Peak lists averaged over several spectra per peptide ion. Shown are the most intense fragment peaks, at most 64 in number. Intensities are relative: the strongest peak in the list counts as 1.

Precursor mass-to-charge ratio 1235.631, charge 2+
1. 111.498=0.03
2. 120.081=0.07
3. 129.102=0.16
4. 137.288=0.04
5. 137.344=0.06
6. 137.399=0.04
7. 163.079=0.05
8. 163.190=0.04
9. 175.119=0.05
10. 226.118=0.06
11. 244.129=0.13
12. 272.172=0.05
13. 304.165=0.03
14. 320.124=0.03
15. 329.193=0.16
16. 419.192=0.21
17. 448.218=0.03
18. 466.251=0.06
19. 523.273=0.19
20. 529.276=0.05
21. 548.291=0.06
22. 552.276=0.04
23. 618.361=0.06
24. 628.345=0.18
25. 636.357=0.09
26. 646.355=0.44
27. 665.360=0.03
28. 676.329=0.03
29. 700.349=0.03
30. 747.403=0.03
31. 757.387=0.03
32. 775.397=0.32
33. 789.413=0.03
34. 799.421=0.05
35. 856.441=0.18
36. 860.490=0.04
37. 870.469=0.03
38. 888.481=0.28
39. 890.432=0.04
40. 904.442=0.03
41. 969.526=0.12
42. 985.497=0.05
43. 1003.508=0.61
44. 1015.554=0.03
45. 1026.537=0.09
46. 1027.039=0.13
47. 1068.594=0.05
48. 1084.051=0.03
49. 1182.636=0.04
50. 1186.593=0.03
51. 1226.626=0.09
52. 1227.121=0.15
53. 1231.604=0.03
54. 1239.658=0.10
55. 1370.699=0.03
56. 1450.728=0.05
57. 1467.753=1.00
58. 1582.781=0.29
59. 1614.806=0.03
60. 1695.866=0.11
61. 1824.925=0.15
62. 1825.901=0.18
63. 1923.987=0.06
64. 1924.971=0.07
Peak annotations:
imm. F: 120.081
a2: 129.102
y1: 175.119
int DK: 244.129
y2: 272.172
b3: 304.165
int GFD: 320.124
y3: 329.193
b4: 419.192
int GFDK: 448.218
y4: 466.251
y5: 523.273
b5-H2O: 529.276
a6: 618.361
b6-H2O: 628.345
y6: 636.357
b6: 646.355
a7: 747.403
b7-H2O: 757.387
b7: 775.397
y7: 799.421
y8: 856.441
a8: 860.490
b8-H2O: 870.469
b8: 888.481
y17-NH3 2+: 904.442
y9: 969.526
b9-H2O: 985.497
b9: 1003.508
y19 2+: 1026.537
y19 2+ isotope: 1027.039
y10: 1068.594
y20 2+: 1084.051
y11: 1182.636
prec-H2O 2+: 1226.626
prec-NH3 2+: 1227.121
b11: 1231.604
y12: 1239.658
y13: 1370.699
y14-NH3: 1450.728
y14: 1467.753
y15: 1582.781
b15: 1614.806
y16: 1695.866
y18: 1923.987
y18 isotope: 1924.971
Interpretation: VGFDKVEIDPMGNVLGYIGHGPR
Est. probability: 0.99
Mods: none
Chemical formula: C111H172N30O32S
Calculated mass: 2469.2475 Da
Protein: Uncharacterized protein YgeY (ygeY, P65807)
Location: 52-74
Species: Escherichia coli
Order not fixed by the main ion series: V1-F3

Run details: This sample is of Escherichia coli origin. Acquired with HCD fragmentation.